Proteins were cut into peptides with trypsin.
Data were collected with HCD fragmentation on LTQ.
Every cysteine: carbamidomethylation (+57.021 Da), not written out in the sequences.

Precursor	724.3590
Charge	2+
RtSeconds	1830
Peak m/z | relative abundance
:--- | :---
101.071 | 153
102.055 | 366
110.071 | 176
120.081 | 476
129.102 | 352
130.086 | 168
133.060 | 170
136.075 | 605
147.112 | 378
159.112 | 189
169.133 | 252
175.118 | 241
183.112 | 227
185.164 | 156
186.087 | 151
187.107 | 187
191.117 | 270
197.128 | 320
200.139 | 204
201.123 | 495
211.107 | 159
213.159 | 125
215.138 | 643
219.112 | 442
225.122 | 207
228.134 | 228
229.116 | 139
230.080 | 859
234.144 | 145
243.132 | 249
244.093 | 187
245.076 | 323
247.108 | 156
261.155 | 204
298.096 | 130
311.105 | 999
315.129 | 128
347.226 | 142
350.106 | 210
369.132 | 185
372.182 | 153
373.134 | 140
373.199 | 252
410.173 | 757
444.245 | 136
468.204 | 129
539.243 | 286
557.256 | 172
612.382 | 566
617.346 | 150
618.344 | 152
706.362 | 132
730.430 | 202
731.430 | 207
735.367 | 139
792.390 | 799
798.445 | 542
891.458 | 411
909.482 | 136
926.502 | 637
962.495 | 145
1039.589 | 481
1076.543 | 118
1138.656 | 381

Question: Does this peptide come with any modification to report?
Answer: No reportable modification.

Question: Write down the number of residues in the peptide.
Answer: 14 residues in total.

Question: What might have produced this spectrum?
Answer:
1. EIENAVGGAMELSK - near certain

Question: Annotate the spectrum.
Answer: y1 (147.112), y2 (234.144), y3 (347.226), y7 (735.367), y8 (792.390), y9 (891.458), y10 (962.495), y11 (1076.543), b2 (243.132), b5 (557.256), y1-H2O (129.102), y1-NH3 (130.086), b2-H2O (225.122), b4-H2O (468.204), b5-H2O (539.243), a1 (102.055), a2 (215.138), GGA internal (186.087), AVG internal (228.134), ENA internal (315.129)

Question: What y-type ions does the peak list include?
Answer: y1, y2, y3, y7, y8, y9, y10 and y11.